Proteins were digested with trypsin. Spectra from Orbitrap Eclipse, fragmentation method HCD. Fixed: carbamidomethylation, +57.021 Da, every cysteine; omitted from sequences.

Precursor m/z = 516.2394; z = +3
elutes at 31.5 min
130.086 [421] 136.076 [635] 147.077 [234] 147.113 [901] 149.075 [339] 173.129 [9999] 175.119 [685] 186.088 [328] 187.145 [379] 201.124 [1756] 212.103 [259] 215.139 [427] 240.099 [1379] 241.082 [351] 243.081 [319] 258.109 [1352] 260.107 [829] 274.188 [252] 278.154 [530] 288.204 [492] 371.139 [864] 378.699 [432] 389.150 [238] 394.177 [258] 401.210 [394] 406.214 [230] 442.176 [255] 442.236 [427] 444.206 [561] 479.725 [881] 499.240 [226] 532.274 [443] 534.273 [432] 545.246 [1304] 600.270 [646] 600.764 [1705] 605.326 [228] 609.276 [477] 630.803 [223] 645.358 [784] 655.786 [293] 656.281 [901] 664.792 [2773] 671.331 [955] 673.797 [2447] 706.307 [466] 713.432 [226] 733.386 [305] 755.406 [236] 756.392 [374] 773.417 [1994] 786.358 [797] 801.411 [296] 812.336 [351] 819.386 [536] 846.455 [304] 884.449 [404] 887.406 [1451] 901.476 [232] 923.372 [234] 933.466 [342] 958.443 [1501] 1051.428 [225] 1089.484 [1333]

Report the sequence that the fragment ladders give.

Precursor m/z 516.2394 at 3+ works out to 1545.696 Da neutral mass.

y ladder, starting at 19.018 for water plus a proton, read from the C-terminus:
y1 147.113: +128.095 = K
y2 278.154: +131.041 = M
y3 406.214: +128.060 = Q
y4 534.273: +128.059 = Q
y5 671.331: +137.058 = H
y6 786.358: +115.027 = D
y7 887.406: +101.048 = T
y8 958.443: +71.037 = A
y9 1089.484: +131.041 = M
Whole peptide (MH+) minus the last y ion: 457.22 = an open gap

Sequence with mass gaps: {457.22}MATDHQQMK.

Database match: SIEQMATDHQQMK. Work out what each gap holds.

457.22: SIEQ, 457.217 by calculation
The whole peptide comes to 1545.692 Da, against 1545.696 measured.

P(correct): 0.99
Marked peaks: 130.086 y1-NH3+; 147.113 y1+; 173.129 a2+; 201.124 b2+; 240.099 int EQ-H2O; 258.109 int EQ; 260.107 int QM; 278.154 y2+; 371.139 int EQM-H2O; 389.150 int EQM; 406.214 y3+; 444.206 y7++; 479.725 y8++; 534.273 y4+; 545.246 y9++; 600.270 y10-H2O++; 600.764 y10-NH3++; 609.276 y10++; 664.792 y11-H2O++; 671.331 y5+; 673.797 y11++; 786.358 y6+; 887.406 y7+; 958.443 y8+; 1089.484 y9+